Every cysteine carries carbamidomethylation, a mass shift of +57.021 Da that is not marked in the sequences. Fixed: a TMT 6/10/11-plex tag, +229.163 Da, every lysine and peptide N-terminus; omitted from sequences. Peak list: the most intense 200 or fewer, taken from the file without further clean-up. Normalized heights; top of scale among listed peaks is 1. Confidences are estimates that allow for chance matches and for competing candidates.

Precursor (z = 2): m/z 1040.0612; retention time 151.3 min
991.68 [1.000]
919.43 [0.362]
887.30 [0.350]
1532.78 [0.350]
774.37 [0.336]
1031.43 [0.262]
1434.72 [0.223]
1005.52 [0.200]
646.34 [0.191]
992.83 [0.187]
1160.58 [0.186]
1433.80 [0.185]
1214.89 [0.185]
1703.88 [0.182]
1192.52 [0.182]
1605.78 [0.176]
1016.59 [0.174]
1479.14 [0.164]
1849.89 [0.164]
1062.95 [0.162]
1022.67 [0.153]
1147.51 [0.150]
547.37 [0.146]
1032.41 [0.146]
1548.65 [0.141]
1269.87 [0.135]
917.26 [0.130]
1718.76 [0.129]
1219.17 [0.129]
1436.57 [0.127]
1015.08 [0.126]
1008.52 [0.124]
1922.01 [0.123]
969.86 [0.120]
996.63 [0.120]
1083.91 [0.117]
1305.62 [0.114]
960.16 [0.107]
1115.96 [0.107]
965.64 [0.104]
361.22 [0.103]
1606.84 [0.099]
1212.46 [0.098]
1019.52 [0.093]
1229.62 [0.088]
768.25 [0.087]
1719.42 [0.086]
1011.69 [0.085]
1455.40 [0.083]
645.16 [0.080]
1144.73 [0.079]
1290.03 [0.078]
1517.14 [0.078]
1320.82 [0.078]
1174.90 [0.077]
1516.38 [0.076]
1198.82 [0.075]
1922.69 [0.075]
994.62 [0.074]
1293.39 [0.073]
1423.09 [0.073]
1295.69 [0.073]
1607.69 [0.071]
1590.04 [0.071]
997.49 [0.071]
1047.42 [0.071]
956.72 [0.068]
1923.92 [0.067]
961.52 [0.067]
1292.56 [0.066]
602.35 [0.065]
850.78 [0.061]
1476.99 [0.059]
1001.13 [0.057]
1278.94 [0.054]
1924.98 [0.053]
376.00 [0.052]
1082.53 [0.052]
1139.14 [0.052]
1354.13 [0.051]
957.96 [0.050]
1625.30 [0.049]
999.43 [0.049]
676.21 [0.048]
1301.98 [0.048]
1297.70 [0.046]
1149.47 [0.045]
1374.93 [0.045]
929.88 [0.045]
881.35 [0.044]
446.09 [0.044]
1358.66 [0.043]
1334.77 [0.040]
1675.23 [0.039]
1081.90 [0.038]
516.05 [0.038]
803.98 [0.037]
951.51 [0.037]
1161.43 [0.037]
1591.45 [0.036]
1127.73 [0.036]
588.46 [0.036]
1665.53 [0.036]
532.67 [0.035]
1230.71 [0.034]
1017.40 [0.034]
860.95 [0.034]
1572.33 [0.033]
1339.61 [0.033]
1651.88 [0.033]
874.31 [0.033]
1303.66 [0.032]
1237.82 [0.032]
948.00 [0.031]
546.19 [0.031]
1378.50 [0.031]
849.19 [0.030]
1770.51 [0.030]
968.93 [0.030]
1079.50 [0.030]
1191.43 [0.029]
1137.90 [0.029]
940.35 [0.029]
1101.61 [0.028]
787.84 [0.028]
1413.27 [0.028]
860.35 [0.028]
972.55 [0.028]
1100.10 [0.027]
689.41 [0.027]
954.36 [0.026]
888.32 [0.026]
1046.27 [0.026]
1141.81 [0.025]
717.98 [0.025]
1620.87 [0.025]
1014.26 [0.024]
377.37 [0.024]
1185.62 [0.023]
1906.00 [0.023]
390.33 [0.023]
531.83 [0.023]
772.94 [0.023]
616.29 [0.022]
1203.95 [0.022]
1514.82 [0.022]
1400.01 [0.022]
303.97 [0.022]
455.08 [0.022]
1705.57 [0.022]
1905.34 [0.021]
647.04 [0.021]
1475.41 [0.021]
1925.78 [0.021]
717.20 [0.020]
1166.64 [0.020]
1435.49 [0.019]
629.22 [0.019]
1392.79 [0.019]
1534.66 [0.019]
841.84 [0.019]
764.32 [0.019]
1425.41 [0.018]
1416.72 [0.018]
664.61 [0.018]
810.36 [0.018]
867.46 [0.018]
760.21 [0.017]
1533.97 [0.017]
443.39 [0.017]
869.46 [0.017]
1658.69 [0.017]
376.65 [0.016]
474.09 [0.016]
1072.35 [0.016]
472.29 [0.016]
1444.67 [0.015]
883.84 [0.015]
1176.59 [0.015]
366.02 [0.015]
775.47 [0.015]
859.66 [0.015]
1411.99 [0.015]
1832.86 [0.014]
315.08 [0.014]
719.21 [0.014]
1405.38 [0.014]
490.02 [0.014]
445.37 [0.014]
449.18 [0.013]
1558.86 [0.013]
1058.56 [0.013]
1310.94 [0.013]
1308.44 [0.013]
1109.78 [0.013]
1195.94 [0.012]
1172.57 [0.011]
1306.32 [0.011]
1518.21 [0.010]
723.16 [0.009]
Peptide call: MLGNEICLCIVGNK - 99%
Chemical formula: C83[13C]8H157N21[15N]2O25S3
Calculated monoisotopic mass: 2078.1092 Da
Share of listed intensity explained: 28%
Cleavages seen: 11 of 13
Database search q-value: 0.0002
Order taken from the database: C9-I10, G12-N13
Peak assignments: 361.22 b1, 547.37 y3, 645.16 b4, 646.34 y4, 774.37 b5, 775.47 b5 isotope, 887.30 b6, 888.32 b6 isotope, 919.43 y6, 1019.52 a7, 1047.42 b7, 1160.58 b8, 1161.43 b8 isotope, 1192.52 y8, 1303.66 b9-NH3, 1305.62 y9, 1433.80 b10, 1434.72 y10, 1514.82 b11-H2O, 1532.78 b11, 1533.97 b11 isotope, 1548.65 y11, 1605.78 y12, 1606.84 y12 isotope, 1703.88 b13, 1718.76 y13

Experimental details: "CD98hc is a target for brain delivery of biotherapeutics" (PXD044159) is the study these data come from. The biological source of the sample is Homo sapiens. Peptides were produced with trypsin as the protease. Instrument used: Orbitrap Fusion. Fragmentation used: CID. MS2 resolution: low (0.5 m/z tolerance).